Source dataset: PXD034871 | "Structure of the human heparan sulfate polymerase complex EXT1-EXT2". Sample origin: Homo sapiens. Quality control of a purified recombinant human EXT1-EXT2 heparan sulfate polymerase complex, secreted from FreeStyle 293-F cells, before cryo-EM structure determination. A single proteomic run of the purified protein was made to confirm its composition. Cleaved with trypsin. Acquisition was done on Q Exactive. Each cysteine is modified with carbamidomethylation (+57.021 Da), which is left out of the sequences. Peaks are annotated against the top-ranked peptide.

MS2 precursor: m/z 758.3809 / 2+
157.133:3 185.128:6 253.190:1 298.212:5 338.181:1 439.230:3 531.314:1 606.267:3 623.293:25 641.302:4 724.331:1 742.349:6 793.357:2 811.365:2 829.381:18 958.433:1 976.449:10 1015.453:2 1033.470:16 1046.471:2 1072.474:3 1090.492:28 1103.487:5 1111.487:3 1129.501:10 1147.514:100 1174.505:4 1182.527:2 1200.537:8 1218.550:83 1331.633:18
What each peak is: a2 = 157.13, b2 = 185.13, b3 = 298.21, y2 = 338.18, y3 = 439.23, y4-H2O = 623.29, y4 = 641.30, y5 = 742.35, y6-H2O = 811.37, y6 = 829.38, y7-H2O = 958.43, y7 = 976.45, y8-H2O = 1015.45, y8 = 1033.47, y9-H2O = 1072.47, y9 = 1090.49, y10-H2O = 1129.50, y10 = 1147.51, y11-H2O = 1200.54, y11 = 1218.55, y12 = 1331.63
What it could be:
  ALLAGGGFSTW(ox)TYR (prob. 0.90)
Calculated mass: 1514.7518 Da
Mass error: -3.0 ppm
Protein match: Exostosin-2 (EXT2, Q93063)
Species: Homo sapiens
Measured neutral mass: 1514.747 Da
Stretches of unproven order: A1-L2, Y13-R14